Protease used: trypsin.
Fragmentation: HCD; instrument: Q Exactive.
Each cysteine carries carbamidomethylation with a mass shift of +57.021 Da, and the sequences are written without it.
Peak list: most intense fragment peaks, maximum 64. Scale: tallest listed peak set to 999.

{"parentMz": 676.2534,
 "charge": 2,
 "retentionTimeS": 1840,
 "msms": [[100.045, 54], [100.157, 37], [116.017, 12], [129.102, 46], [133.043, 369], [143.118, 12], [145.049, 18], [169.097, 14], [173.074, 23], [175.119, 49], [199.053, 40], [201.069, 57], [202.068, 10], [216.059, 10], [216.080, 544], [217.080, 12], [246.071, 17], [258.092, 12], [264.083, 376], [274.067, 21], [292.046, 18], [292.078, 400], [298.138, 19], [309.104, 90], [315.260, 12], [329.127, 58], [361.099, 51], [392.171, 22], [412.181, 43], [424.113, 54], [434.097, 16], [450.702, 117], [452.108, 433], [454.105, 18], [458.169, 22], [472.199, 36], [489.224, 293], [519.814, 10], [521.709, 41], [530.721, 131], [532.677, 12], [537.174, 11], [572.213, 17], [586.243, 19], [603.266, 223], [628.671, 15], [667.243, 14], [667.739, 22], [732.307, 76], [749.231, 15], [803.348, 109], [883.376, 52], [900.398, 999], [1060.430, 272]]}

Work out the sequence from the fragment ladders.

For the precursor at m/z 676.2534 in charge state 2+, the neutral mass is 1350.492 Da.

y ladder, read from the C-terminal end, beginning with water plus a proton (19.018):
y1 175.119: +156.101 = R
y3 392.171: +217.052 = a gap that could be C(+57.02) + G
y4 489.224: +97.053 = P
y5 603.266: +114.042 = N
y6 732.307: +129.041 = E
y7 803.348: +71.041 = A
y8 900.398: +97.050 = P
y9 1060.430: +160.032 = C(+57.02)
MH+ minus the last y ion: 291.07 = a gap that could be C(+57.02) + M

b series, read from the N-terminus, beginning at a proton (1.007):
b2 292.078: +291.071 = a gap that could be C(+57.02) + M
b3 452.108: +160.030 = C(+57.02)

These singly charged ions give only part of the sequence: <291.071>CPAENP<217.052>R.

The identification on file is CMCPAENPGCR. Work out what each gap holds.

291.071: C(+57.02)M, 291.071 by calculation
217.052: GC(+57.02), 217.052 by calculation
Whole peptide: calculated 1350.494 Da, measured 1350.492.

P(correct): 0.99
Peak assignments: 133.04 [a1] | 169.10 [int. PA] | 175.12 [y1] | 258.09 [int. CP] | 264.08 [a2] | 274.07 [b2-H2O] | 292.08 [b2] | 298.14 [int. PAE] | 329.13 [int. CPA] | 392.17 [y3] | 412.18 [int. PAEN] | 424.11 [a3] | 434.10 [b3-H2O] | 450.70 [y8++] | 452.11 [b3] | 458.17 [int. CPAE] | 472.20 [y4-NH3] | 489.22 [y4] | 521.71 [y9-H2O++] | 530.72 [y9++] | 586.24 [y5-NH3] | 603.27 [y5] | 667.24 [p-H2O++] | 667.74 [p-NH3++] | 732.31 [y6] | 803.35 [y7] | 883.38 [y8-NH3] | 900.40 [y8] | 1060.43 [y9]